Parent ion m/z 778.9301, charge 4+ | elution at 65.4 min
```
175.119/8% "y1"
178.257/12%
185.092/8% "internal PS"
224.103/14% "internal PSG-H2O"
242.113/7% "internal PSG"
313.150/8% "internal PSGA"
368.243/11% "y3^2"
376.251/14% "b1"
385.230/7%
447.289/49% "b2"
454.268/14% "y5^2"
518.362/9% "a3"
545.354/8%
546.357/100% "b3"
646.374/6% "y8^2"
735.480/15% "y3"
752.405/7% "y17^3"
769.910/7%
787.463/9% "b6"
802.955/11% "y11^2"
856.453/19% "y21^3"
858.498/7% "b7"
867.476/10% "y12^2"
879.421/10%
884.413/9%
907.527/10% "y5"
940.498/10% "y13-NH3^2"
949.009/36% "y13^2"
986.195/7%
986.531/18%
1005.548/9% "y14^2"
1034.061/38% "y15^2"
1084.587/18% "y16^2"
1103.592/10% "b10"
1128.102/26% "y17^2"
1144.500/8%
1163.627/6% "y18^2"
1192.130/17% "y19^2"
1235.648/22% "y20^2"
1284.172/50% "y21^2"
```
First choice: [TMTpro]-AAVPSGASTGIYEALELRDGDK[TMTpro]QR
Posterior probability: 0.99
Matched intensity: 87%
From protein: Gamma-enolase (Eno2, P17183)
Location: 33-56
Protein's organism: Mus musculus
Measured neutral mass: 3111.691 Da
Stretches of unproven order: A14-E16, L17-D19, G20-D21, K22-Q23

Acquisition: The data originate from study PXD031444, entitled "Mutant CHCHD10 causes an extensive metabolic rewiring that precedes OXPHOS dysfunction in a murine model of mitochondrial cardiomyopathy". In terms of species, the sample is from Mus musculus. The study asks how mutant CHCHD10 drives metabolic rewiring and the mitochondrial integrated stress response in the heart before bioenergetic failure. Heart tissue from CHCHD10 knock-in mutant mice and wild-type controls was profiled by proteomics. The proteins had been digested by trypsin. Note that the data were acquired on Orbitrap Fusion Lumos with HCD fragmentation.